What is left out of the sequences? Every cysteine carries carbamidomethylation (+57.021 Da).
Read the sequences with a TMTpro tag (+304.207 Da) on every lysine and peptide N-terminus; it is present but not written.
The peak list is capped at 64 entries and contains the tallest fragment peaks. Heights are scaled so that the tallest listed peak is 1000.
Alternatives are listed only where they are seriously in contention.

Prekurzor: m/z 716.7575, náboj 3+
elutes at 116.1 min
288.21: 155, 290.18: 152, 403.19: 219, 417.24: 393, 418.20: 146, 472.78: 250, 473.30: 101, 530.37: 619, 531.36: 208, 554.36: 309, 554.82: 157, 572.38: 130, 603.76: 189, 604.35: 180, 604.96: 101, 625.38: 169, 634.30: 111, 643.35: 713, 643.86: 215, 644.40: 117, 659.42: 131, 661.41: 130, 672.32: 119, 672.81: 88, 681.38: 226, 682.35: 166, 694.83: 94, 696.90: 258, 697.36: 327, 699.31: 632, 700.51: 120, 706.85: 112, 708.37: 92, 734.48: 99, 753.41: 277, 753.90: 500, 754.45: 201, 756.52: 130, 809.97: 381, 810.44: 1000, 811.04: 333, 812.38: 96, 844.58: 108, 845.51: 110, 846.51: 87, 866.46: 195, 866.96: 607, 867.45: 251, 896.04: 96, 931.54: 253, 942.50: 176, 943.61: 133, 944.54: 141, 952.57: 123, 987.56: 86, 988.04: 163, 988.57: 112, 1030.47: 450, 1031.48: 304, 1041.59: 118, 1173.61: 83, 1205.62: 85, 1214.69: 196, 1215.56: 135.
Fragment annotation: 288.21: y2+, 417.24: y3+, 418.20: y3+ isotope, 530.37: y4+, 531.36: y4+ isotope, 554.36: b8++, 603.76: b9++, 625.38: y5-H2O+, 643.35: y5+, 659.42: b4+, 661.41: b10++, 697.36: b11++, 753.90: b12++, 756.52: y6+, 810.44: b13++, 845.51: b6+, 866.96: b14++, 942.50: y8+, 943.61: y8+ isotope, 944.54: b7+, 987.56: b16++, 1041.59: y9+
Likeliest peptide: VAAIADVYVDALLLELR
Confidence in the match: 99%
Molecular formula: C93[13C]7H167N21[15N]2O28 | Monoisotopic mass: 2147.2526 Da | Precursor mass error: -0.9 ppm | Residues the ladder does not order: V1-I4, A5-D6

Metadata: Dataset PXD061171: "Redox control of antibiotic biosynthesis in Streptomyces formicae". The sample under study is from Streptomyces formicae. Recorded for this sample: material: whole-cell biomass; medium: SFM agar; time: 5 days growth. Proteins were proteolysed with trypsin. Precursors were fragmented using CID; instrument: Orbitrap Eclipse. Expect fragment mass errors of up to 0.5 m/z.